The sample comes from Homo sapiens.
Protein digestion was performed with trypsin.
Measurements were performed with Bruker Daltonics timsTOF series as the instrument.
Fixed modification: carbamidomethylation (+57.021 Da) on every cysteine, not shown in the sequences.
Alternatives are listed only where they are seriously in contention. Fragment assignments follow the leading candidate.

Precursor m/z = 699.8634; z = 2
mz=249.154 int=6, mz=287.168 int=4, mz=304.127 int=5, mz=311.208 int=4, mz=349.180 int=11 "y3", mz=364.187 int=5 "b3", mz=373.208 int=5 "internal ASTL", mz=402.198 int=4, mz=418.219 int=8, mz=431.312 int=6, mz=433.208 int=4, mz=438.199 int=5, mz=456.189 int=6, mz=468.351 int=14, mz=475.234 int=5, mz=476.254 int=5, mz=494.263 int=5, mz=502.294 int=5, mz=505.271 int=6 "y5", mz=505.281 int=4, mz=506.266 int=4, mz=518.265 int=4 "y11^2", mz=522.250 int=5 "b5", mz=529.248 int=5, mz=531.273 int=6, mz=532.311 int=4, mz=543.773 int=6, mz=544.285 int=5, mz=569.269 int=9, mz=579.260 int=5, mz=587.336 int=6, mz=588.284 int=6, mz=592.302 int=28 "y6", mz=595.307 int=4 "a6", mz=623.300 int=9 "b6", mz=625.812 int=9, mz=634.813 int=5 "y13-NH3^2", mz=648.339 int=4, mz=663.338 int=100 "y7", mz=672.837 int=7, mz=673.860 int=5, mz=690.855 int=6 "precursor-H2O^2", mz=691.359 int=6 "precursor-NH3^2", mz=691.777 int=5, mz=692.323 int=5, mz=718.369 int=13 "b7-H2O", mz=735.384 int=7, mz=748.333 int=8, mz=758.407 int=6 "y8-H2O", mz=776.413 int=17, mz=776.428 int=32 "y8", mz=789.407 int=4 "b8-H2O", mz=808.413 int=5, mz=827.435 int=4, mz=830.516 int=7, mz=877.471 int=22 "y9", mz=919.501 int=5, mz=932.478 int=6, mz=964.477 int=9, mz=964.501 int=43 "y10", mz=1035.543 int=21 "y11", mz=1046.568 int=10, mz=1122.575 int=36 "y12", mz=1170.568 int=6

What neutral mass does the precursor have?
(m/z − 1.00728) × 2 = 1397.712 Da.

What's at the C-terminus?
R, arginine.

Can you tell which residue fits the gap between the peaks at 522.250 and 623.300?
Subtraction gives 101.050, which matches the residue mass of threonine (T) (101.048).

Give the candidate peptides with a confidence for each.
IYSASTLASGVSSR
Confidence: 0.99